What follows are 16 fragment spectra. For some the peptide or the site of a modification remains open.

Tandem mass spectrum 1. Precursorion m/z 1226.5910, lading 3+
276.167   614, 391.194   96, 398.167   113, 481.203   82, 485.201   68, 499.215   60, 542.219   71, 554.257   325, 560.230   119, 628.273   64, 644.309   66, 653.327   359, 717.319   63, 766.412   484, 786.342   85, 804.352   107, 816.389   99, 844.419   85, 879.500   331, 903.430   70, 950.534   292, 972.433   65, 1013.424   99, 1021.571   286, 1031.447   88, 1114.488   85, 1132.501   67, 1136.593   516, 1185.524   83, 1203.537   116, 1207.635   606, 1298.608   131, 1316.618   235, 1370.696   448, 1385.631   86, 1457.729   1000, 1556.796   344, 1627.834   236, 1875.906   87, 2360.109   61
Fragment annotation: 276.17 y2, 391.19 y3, 554.26 y4, 653.33 y5, 766.41 y6, 879.50 y7, 950.53 y8, 1021.57 y9, 1136.59 y10, 1207.64 y11, 1370.70 y12, 1457.73 y13, 1556.80 y14, 1627.83 y15, 560.23 b6, 1031.45 b10, 1132.50 b11, 1203.54 b12, 1316.62 b13, 542.22 b6-H2O, 1114.49 b11-H2O, 1185.52 b12-H2O, 1298.61 b13-H2O, 1385.63 b14-H2O, 398.17 int PNGE, 499.22 int PNGET, 644.31 int PTC[Carbamidomethyl]ITA
Matches:
1. ANSEASPTC[Carbamidomethyl]ITALSPNGETFAVSYADAAIIVYDTR via the M+2 peak (70%)
2. ANSEASPTC[Carbamidomethyl]ITALSPN[Deamidated]GETFAVSYADAAIIVYDTR via the M+1 peak (30%)
Deamidation and a 13C precursor both add about 1 Da.

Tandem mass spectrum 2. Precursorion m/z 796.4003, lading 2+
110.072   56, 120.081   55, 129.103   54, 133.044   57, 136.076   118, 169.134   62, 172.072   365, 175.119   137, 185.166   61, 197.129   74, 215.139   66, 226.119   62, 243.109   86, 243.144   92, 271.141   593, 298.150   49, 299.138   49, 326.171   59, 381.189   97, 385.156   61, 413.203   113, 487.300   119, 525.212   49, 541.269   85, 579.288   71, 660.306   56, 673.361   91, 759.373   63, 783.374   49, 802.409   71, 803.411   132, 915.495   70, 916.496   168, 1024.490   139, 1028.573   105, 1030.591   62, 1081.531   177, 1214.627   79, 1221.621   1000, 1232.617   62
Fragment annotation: 175.12 y1, 487.30 y4, 673.36 y6, 802.41 y7, 915.50 y8, 1028.57 y9, 385.16 b3-H2O, 215.14 a2, 133.04 imm C(cam), 803.41 y7 isotope, 916.50 y8 isotope
Matches:
1. EIC[Carbamidomethyl]SALLEADVNVR via the M+3 peak (90%)

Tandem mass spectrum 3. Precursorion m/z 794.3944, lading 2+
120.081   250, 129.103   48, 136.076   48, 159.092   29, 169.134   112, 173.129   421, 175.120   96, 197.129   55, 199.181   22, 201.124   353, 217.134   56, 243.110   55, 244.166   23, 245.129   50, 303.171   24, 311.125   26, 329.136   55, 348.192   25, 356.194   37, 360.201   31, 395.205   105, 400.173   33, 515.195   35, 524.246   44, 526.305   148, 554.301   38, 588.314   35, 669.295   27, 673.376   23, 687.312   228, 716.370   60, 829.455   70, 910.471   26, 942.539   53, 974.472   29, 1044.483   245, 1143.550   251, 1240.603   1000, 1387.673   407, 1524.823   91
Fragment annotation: none made
Matches: none found

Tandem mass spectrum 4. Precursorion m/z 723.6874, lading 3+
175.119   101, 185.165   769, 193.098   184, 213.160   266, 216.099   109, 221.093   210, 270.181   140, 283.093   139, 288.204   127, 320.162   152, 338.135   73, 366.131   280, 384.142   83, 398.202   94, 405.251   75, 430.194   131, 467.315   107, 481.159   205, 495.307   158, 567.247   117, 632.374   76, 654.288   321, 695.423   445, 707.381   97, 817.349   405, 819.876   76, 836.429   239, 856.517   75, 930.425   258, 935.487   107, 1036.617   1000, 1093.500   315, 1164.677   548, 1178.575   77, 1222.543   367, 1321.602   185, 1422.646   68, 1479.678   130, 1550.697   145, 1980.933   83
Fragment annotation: 430.19 y4, 567.25 y5, 654.29 y6, 817.35 y7, 930.43 y8, 1093.50 y9, 1222.54 y10, 1321.60 y11, 1422.65 y12, 1479.68 y13, 1550.70 y14, 213.16 b2, 270.18 b3, 185.17 a2, 193.10 int GY-CO, 216.10 int SAG, 221.09 int GY, 320.16 int VGY
Matches:
1. LVGYVSAGTVEYLYSHAD[Dehydrated]DK (45%)
2. LVGYVSAGTVEYLYSHADD[Dehydrated]K (45%)
Too few site-determining ions to place the modification firmly.

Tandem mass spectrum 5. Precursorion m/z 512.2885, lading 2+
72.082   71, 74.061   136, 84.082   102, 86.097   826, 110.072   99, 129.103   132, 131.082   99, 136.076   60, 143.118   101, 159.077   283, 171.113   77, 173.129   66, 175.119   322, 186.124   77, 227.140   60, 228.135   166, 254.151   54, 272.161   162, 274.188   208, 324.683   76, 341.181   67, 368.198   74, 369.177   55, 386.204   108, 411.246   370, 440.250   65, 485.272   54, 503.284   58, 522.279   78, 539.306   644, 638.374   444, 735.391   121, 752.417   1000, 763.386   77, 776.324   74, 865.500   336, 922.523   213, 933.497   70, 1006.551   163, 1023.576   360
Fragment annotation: 175.12 y1, 274.19 y2, 411.25 y3, 539.31 y4, 638.37 y5, 752.42 y6, 865.50 y7, 922.52 y8, 159.08 b2, 272.16 b3, 386.20 b4, 485.27 b5, 522.28 y4-NH3, 735.39 y6-NH3, 254.15 b3-H2O, 368.20 b4-H2O, 369.18 b4-NH3, 74.06 a1, 131.08 a2, 503.28 prec-H2O++, 1023.58 prec, 143.12 int GL-CO, 171.11 int GL, 228.14 int LN, 72.08 imm V, 86.10 imm L/I, 110.07 imm H
Matches:
1. TGLNVQHVR (99%)

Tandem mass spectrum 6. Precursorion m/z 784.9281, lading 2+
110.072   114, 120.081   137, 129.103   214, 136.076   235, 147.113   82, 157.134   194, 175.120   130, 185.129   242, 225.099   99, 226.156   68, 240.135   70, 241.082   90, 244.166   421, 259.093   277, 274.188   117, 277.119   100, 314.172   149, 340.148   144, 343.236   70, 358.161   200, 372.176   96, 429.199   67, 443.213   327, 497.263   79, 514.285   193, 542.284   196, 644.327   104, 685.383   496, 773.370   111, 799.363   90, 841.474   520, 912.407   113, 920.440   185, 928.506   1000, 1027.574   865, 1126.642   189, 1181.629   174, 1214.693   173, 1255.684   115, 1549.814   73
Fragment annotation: 175.12 y1, 274.19 y2, 685.38 y4, 841.47 y6, 928.51 y7, 1027.57 y8, 514.29 y8++, 1126.64 y9, 1255.68 y10, 185.13 b2, 314.17 b3, 443.21 b4, 542.28 b5, 157.13 a2, 241.08 int EE-H2O, 259.09 int EE, 358.16 int EEV, 372.18 int LEE
Matches:
1. ALEEVVSGVGK[Biotin]VR (90%)

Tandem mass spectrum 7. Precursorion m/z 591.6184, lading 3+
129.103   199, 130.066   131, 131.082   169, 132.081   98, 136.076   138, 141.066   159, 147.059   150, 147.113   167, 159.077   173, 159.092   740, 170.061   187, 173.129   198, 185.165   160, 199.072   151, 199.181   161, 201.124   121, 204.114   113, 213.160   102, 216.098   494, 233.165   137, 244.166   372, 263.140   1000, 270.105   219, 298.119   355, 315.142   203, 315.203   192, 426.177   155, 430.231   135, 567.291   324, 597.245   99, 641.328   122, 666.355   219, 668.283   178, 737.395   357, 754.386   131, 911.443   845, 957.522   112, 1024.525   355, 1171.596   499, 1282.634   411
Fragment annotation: 147.11 y1, 244.17 y2, 315.20 y3, 430.23 y4, 567.29 y5, 666.36 y6, 737.40 y7, 911.44 y8, 1024.53 y9, 1171.60 y10, 159.08 b2, 129.10 y1-H2O, 1282.63 y11-NH3, 641.33 y11-H2O++, 141.07 b2-H2O, 131.08 a2, 159.09 imm W
Matches:
1. ASEWQFLC[Propionamide]AVHDAPK (90%)

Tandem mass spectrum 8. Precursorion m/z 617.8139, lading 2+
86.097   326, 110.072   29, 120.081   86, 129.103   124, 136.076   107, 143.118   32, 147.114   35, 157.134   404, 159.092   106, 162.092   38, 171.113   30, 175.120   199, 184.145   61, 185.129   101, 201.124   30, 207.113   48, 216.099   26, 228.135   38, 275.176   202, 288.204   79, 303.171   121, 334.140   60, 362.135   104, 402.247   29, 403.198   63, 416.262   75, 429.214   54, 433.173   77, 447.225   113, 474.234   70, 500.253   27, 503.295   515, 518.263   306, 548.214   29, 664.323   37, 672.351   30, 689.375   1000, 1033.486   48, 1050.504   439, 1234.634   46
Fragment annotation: 175.12 y1, 288.20 y2, 416.26 y3, 503.30 y4, 689.38 y5, 1050.50 y8, 185.13 b2, 672.35 y5-NH3, 1033.49 y8-NH3, 157.13 a2, 216.10 int SQ, 362.14 int D[Dehydrated]TY, 548.21 int D[Dehydrated]TYW, 86.10 imm L/I, 136.08 imm Y, 159.09 imm W
Matches:
1. ALD[Dehydrated]TYWSQLR (75%)
2. ALDT[Dehydrated]YWSQLR (15%)
Too few site-determining ions to place the modification firmly.

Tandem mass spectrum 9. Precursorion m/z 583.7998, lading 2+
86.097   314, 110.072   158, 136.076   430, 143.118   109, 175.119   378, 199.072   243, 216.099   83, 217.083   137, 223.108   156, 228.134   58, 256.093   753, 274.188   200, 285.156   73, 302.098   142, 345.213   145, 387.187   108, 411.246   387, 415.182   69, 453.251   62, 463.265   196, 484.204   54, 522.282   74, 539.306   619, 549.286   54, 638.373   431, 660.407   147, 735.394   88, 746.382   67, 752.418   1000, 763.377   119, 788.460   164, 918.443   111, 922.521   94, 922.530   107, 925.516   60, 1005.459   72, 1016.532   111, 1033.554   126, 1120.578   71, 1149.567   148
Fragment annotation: 175.12 y1, 274.19 y2, 411.25 y3, 539.31 y4, 638.37 y5, 752.42 y6, 922.52 y8, 302.10 b3, 415.18 b4, 522.28 y4-NH3, 735.39 y6-NH3, 453.25 y8-NH3++, 217.08 a2, 387.19 a4, 228.13 int LN, 285.16 int GLN, 86.10 imm L/I, 110.07 imm H
Matches:
1. [Formyl]-DTGLNVQHVR (70%)

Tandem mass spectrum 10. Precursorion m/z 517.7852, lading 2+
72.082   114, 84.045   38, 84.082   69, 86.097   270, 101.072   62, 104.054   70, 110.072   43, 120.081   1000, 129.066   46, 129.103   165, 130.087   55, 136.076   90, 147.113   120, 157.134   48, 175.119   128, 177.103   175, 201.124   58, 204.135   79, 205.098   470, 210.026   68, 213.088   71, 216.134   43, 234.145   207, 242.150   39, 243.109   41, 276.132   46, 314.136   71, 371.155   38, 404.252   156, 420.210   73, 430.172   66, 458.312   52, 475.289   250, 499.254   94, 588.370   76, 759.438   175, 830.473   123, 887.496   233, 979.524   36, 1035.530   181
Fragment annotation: 147.11 y1, 234.15 y2, 404.25 y4, 475.29 y5, 588.37 y6, 759.44 y8, 830.47 y9, 887.50 y10, 205.10 b2, 276.13 b3, 129.10 y1-H2O, 130.09 y1-NH3, 216.13 y2-H2O, 430.17 b5-NH3, 177.10 a2, 101.07 int GA-CO, 129.07 int GA, 201.12 int IS, 242.15 int IAG, 243.11 int AGN, 84.08 imm K-NH3, 86.10 imm L/I, 120.08 imm F
Matches:
1. FGAGNIAGISK (99%)

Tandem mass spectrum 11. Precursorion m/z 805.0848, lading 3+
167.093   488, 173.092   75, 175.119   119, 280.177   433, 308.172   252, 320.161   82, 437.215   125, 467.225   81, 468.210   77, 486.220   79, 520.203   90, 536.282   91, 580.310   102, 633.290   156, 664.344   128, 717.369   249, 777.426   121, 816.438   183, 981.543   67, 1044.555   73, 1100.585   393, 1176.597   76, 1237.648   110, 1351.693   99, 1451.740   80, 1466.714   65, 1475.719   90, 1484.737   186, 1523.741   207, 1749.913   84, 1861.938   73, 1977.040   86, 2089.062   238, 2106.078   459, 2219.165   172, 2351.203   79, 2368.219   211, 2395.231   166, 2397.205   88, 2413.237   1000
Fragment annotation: 175.12 y1, 467.23 y3, 580.31 y4, 717.37 y5, 816.44 y6, 1100.59 y9, 1237.65 y10, 1351.69 y11, 1466.71 y12, 1523.74 y13, 1749.91 y15, 1977.04 y17, 2106.08 y18, 2219.17 y19, 308.17 b2, 437.22 b3, 536.28 b4, 664.34 b5, 777.43 b6, 1176.60 b10, 1484.74 b13, 2089.06 y18-NH3, 1044.56 b9-H2O, 167.09 a1, 280.18 a2, 2413.24 prec
Matches:
1. [Carbamidomethyl]-HIEVQLLGDNHGNIVHLYER (50%)
2. H[Carbamidomethyl]IEVQLLGDNHGNIVHLYER (40%)
Too few site-determining ions to place the modification firmly.

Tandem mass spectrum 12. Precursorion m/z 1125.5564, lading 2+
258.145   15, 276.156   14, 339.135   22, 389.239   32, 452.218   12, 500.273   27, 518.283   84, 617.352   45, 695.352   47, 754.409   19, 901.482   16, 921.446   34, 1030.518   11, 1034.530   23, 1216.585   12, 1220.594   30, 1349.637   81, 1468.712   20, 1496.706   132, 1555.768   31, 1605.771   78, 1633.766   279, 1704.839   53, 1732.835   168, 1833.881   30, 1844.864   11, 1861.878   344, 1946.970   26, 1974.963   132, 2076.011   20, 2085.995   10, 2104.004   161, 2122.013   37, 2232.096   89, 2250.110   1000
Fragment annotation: 276.16 y2, 389.24 y3, 518.28 y4, 617.35 y5, 754.41 y6, 901.48 y7, 1030.52 y8, 1216.59 y10, 1555.77 y13, 339.14 b2, 452.22 b3, 695.35 b5, 921.45 b7, 1034.53 b8, 1220.59 b10, 1349.64 b11, 1496.71 b12, 1633.77 b13, 1732.84 b14, 1861.88 b15, 1974.96 b16, 2104.00 b17, 258.15 y2-H2O, 500.27 y4-H2O, 1844.86 b15-NH3, 2086.00 b17-H2O, 1468.71 a12, 1605.77 a13, 1704.84 a14, 1833.88 a15, 1946.97 a16, 2076.01 a17, 2250.11 prec
Matches:
1. [Formyl]-YFLSRPEIGEEFHVELEK (90%)

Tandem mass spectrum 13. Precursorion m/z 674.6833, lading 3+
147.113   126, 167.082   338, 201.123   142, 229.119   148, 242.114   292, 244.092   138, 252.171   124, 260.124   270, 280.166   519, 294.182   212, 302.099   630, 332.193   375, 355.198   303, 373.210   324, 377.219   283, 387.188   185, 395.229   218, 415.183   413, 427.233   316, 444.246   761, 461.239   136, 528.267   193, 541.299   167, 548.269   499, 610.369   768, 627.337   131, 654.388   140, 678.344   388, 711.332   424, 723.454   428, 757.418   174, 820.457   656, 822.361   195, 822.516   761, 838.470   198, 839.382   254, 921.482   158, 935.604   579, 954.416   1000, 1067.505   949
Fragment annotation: 147.11 y1, 332.19 y3, 461.24 y4, 548.27 y5, 711.33 y6, 839.38 y7, 954.42 y8, 1067.51 y9, 260.12 b2, 373.21 b3, 444.25 b4, 541.30 b5, 654.39 b6, 822.36 y7-NH3, 242.11 b2-H2O, 355.20 b3-H2O, 838.47 b8-H2O, 201.12 int TV, 229.12 int ID, 244.09 int DQ
Matches:
1. [Carbamidomethyl]-TTLAPLTTVIDQYSEGQK (70%)

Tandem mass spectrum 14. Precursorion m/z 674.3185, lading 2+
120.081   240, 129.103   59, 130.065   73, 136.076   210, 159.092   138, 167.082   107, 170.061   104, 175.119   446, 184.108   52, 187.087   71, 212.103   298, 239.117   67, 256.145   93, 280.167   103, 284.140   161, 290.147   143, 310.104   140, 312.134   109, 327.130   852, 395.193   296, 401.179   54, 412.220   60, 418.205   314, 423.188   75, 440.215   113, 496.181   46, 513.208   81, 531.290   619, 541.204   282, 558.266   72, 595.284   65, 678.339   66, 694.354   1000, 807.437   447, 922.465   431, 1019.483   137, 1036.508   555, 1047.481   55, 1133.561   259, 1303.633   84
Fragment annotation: 175.12 y1, 290.15 y2, 418.21 y3, 531.29 y4, 694.35 y5, 807.44 y6, 922.47 y7, 1036.51 y8, 1133.56 y9, 312.13 b2, 541.20 b4, 401.18 y3-NH3, 1019.48 y8-NH3, 187.09 a1, 284.14 a2, 513.21 a4, 184.11 int PN-CO, 212.10 int PN, 327.13 int PND, 440.22 int PNDL, 136.08 imm Y, 159.09 imm W
Matches:
1. [Formyl]-WPNDLYLQDR (85%)

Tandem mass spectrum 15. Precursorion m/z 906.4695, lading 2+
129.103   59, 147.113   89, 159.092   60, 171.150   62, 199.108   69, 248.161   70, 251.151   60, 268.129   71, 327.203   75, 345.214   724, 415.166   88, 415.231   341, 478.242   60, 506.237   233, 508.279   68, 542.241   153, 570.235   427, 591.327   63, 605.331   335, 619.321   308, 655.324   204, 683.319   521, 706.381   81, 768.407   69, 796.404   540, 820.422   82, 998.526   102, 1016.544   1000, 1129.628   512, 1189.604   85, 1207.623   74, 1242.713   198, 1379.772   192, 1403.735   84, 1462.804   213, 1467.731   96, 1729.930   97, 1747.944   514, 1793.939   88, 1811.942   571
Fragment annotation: 147.11 y1, 248.16 y2, 345.21 y3, 508.28 y4, 605.33 y5, 706.38 y6, 820.42 y7, 1016.54 y9, 1129.63 y10, 1242.71 y11, 1379.77 y12, 199.11 b2, 570.24 b5, 683.32 b6, 796.40 b7, 1207.62 b11, 1467.73 b13, 129.10 y1-H2O, 327.20 y3-H2O, 998.53 y9-H2O, 1462.80 y13-CH4SO, 268.13 b3-H2O, 415.17 b4-H2O, 506.24 b5-CH4SO, 619.32 b6-CH4SO, 1189.60 b11-H2O, 1403.74 b13-CH4SO, 542.24 a5, 655.32 a6, 768.41 a7, 1811.94 prec, 251.15 int HL
Matches:
1. [Formyl]-IGSM[Oxidation]HLLPVNTPYPTK (85%)

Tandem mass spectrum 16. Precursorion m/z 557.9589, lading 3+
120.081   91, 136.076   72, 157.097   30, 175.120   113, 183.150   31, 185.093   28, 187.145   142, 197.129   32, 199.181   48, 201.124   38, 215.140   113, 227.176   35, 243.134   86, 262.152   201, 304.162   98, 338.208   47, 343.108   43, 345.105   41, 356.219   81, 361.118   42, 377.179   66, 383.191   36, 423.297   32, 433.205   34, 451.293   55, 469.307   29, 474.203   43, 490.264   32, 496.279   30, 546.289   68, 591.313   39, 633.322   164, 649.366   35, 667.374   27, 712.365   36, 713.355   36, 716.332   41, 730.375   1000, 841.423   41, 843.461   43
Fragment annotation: 175.12 y1, 304.16 y2, 433.21 y3, 546.29 y4, 633.32 y5, 730.38 y6, 843.46 y7, 243.13 b2, 356.22 b3, 469.31 b4, 712.37 y6-H2O, 713.36 y6-NH3, 338.21 b3-H2O, 451.29 b4-H2O, 215.14 a2, 157.10 int PS-CO, 185.09 int PS, 199.18 int IL-CO, 201.12 int SL, 227.18 int IL, 361.12 int Q[Deamidated]C[Carbamidomethyl]A, 474.20 int IQ[Deamidated]C[Carbamidomethyl]A
Matches:
1. EILIQ[Deamidated]C[Carbamidomethyl]ALPSLEER (95%)

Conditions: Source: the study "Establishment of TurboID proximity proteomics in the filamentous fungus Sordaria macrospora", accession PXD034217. This sample is of Sordaria macrospora origin. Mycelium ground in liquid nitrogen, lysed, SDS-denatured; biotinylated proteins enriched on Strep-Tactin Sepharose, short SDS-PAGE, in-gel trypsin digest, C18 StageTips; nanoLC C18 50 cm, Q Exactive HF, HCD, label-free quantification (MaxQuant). Enzyme used for proteolysis: trypsin. Instrument = Q Exactive HF. Processing: isotope clusters collapsed and converted to charge 1; other peaks left as measured.